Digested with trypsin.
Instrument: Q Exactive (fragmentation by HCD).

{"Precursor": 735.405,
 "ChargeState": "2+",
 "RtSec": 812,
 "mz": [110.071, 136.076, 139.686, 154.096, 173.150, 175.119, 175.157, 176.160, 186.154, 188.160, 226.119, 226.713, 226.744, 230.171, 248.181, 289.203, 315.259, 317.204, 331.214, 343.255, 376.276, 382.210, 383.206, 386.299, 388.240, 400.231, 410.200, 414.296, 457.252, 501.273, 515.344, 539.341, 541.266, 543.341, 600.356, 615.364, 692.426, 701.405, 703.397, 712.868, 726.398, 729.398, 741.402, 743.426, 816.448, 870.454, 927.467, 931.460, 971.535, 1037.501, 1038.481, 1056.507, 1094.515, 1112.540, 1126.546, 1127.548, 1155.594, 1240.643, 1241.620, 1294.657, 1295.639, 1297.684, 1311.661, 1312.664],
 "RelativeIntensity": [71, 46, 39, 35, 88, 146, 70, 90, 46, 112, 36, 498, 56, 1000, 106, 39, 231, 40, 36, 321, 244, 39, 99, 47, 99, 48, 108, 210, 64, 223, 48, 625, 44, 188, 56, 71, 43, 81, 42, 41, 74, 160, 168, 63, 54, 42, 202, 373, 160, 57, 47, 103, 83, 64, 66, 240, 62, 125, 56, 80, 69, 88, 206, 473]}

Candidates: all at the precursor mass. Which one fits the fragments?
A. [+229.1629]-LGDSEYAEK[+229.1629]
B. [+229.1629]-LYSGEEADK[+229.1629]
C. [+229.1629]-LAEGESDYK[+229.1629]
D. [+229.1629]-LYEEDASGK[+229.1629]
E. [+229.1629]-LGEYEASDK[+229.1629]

Option C, [+229.1629]-LAEGESDYK[+229.1629]. Match counts for b and y ions: 4 for A, 4 for B, 15 for C, 5 for D and 4 for E.

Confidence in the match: 99%
Fragment matches: 136.076 -> Y immonium; 230.171 -> whole tag; 315.259 -> a1+; 343.255 -> b1+; 376.276 -> y1+; 386.299 -> a2+; 414.296 -> b2+; 515.344 -> a3+; 539.341 -> y2+; 543.341 -> b3+; 600.356 -> b4+; 701.405 -> a5+; 726.398 -> precursor-H2O++; 729.398 -> b5+; 741.402 -> y4+; 816.448 -> b6+; 870.454 -> y5+; 927.467 -> y6+; 931.460 -> b7+; 1038.481 -> y7-H2O+; 1056.507 -> y7+; 1094.515 -> b8+; 1127.548 -> y8+